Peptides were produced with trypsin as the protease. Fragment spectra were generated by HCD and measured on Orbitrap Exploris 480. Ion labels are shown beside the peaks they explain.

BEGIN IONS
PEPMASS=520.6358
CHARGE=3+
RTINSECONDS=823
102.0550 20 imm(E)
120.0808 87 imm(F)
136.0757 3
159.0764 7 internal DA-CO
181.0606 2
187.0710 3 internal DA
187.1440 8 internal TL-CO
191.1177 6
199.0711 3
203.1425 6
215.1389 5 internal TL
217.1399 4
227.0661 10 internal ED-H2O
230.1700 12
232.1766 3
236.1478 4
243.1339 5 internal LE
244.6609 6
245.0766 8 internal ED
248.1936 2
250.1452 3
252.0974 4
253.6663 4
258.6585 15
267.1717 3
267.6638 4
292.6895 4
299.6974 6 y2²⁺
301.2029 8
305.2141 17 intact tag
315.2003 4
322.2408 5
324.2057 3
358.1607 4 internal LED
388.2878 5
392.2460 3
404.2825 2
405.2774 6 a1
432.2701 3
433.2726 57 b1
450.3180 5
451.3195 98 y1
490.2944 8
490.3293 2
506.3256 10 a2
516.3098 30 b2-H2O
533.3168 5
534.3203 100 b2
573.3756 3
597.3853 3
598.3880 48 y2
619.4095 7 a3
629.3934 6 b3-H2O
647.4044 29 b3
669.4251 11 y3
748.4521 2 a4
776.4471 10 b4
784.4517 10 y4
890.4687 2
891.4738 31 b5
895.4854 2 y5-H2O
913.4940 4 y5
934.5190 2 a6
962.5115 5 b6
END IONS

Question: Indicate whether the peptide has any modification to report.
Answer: Yes, it carries a TMTpro tag on the N-terminus and a TMTpro tag on K8.

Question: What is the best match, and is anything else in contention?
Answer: [TMTpro]-QTLEDAFK[TMTpro]
Match confidence: confident, 99%

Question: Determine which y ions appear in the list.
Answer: y1, y2, y3, y4 and y5.